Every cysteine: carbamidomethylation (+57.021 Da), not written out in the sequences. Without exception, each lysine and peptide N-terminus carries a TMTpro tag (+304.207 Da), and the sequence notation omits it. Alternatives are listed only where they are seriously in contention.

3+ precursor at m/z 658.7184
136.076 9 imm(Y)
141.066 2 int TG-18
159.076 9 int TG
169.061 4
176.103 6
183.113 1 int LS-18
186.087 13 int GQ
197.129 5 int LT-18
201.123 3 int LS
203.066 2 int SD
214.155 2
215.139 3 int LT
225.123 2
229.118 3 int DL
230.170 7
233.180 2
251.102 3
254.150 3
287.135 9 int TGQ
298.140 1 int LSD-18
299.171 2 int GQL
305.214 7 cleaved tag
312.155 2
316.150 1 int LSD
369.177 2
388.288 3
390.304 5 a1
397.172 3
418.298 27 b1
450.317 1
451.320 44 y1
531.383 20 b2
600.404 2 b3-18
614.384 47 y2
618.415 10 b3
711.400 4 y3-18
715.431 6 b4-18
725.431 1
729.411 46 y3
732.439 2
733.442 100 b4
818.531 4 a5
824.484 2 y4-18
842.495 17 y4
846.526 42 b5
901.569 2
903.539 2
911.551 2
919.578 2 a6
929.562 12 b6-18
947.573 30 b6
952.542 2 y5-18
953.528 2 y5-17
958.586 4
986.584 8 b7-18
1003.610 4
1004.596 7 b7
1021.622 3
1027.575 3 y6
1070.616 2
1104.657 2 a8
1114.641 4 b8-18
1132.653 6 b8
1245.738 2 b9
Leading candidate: ILSDLTGQLDYK - 0.99
Modified residues: only the fixed ones
Chemical formula: C77[13C]14H150N16[15N]4O27
Calculated mass: 1973.1330 Da
Precursor error: +0.2 ppm
Bonds covered: 11 of 11
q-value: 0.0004
Species: Python bivittatus
Residues the ladder does not order: none

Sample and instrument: The sample material stems from Python bivittatus. Digest: trypsin. Note that the instrument was Q Exactive HF-X. These are deconvoluted peaks, so an ion of higher charge, the precursor included, can appear at its 1+ m/z.